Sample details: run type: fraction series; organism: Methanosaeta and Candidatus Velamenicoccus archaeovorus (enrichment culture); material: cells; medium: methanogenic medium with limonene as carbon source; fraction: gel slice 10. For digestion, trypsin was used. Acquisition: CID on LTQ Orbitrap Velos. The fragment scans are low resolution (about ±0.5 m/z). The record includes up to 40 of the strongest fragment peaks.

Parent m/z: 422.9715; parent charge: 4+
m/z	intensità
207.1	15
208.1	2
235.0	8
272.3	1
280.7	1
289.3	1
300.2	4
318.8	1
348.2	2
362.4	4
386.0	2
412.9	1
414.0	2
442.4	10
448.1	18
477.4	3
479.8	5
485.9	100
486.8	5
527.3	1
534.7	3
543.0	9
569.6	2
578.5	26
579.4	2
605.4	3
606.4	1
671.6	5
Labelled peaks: 207.1 is a2; 235.0 is b2; 348.2 is b3; 386.0 is y10³⁺; 448.1 is y11³⁺; 477.4 is y8-H2O²⁺; 485.9 is y12³⁺; 543.0 is y9²⁺; 578.5 is y10²⁺; 605.4 is b5; 606.4 is b5 iso1; 671.6 is y11²⁺
Best hit: SFLWALETEKEHAK
Conf.: probable
Calculated monoisotopic mass: 1687.8570 Da
Error: -0.0 ppm
Intensity explained: 81%
Cleavages seen: 4 of 13
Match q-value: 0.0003
Precursor neutral mass: 1687.857 Da